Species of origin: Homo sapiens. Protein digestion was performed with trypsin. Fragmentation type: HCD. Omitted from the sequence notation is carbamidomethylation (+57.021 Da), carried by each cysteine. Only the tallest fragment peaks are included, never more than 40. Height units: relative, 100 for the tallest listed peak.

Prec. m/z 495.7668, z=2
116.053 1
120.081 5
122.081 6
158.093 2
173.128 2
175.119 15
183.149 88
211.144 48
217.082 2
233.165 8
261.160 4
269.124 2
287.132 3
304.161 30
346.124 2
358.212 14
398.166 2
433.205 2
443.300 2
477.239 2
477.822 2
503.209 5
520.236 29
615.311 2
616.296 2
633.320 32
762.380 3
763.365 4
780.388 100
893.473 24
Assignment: PLFISEER
Estimated confidence: confident, 99%
Could also be: -
Molecular formula: C45H71N11O14
Calculated monoisotopic mass: 989.5182 Da
Precursor mass error: +0.9 ppm
Matched intensity: 96%
Protein match: Ras-like protein family member 12 (RASL12, Q9NYN1)
Position in protein: 195-202
Organism: Homo sapiens
Ions assigned: 780.39 = y6, 183.15 = a2, 211.14 = b2, 633.32 = y5, 304.16 = y2, 520.24 = y4, 893.47 = y7, 175.12 = y1, 358.21 = b3, 233.17 = internal LF-CO, 120.08 = immonium F, 503.21 = y4-NH3, 261.16 = internal LF, 763.37 = y6-NH3, 287.13 = y2-NH3, 762.38 = y6-H2O, 433.21 = y3, 158.09 = y1-NH3, 346.12 = internal SEE, 217.08 = internal SE, 616.30 = y5-NH3, 615.31 = y5-H2O